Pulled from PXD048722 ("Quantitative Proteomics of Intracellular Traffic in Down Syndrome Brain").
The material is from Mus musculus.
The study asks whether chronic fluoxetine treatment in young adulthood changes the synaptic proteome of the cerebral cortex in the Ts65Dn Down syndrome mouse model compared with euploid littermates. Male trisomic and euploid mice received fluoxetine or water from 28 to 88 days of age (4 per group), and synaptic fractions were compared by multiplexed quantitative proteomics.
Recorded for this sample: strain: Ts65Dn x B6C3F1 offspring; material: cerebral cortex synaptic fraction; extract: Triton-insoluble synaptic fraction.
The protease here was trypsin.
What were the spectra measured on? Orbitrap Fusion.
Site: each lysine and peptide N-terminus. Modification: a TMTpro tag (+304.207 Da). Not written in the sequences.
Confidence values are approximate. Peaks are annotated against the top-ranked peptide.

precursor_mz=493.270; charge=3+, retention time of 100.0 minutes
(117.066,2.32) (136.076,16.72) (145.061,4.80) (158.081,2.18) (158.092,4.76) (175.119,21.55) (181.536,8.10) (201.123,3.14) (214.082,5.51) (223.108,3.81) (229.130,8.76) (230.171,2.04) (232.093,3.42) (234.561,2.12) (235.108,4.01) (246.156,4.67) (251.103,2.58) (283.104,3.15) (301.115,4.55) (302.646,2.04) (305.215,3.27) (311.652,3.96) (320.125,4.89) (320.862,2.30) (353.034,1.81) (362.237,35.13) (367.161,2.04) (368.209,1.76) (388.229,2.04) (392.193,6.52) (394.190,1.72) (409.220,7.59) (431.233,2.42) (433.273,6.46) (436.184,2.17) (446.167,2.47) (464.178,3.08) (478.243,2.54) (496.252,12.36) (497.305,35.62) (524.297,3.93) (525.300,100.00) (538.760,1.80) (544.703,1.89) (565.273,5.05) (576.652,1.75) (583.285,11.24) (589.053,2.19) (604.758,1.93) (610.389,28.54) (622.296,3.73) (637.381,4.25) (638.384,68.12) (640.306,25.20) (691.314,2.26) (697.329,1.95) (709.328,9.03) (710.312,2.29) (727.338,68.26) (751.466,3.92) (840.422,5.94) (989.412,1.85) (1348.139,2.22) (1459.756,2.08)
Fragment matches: int. SG-CO at 117.066, Y immonium at 136.076, int. SG at 145.061, y1-NH3 at 158.092, y1 at 175.119, int. IS at 201.123, int. SGS-H2O at 214.082, int. SY-CO at 223.108, y2-NH3 at 229.130, int. SGS at 232.093, int. YA at 235.108, y2 at 246.156, int. SY at 251.103, tag ion at 305.215, y6-H2O++ at 311.652, b1 at 362.237, y3-NH3 at 392.193, y3 at 409.220, y4-H2O at 478.243, y4 at 496.252, a2 at 497.305, b2 at 525.300, y5-H2O at 565.273, y5 at 583.285, a3 at 610.389, y6-H2O at 622.296, b3 at 638.384, y6 at 640.306, y7-H2O at 709.328, y7-NH3 at 710.312, y7 at 727.338, b4 at 751.466, y8 at 840.422
Candidates:
#1 GYLISGSSYAR (99%)
Mods: only the fixed ones | Elemental formula: C60[13C]7H105N15[15N]2O20 | Bonds covered: 10 of 10 | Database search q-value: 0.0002 | Organism: Mus musculus | Residues whose order the peaks leave open: none